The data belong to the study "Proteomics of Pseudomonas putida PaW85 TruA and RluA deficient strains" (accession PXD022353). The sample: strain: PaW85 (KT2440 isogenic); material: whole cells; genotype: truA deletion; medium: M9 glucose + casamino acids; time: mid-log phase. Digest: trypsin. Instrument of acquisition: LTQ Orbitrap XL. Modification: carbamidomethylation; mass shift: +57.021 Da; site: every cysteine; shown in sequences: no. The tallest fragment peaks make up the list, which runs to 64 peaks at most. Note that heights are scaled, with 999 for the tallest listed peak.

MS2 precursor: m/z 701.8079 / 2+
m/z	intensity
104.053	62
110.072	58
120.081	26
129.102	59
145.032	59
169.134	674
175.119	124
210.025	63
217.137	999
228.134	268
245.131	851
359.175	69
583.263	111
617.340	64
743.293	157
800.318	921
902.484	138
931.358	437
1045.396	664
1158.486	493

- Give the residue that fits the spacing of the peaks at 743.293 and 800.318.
  The gap amounts to 57.025; the matching residue is glycine (G) at residue mass 57.021.

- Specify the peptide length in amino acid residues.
  Its length is 11 residues.

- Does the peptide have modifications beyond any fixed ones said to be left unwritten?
  No modifications to list.

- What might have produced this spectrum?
  LMLNMGCTCFR
Posterior probability: 99%

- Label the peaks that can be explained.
  104.053 M immonium | 120.081 F immonium | 175.119 y1 | 217.137 a2 | 228.134 LN internal | 245.131 b2 | 359.175 MLN internal | 583.263 y4 | 743.293 y5 | 800.318 y6 | 931.358 y7 | 1045.396 y8 | 1158.486 y9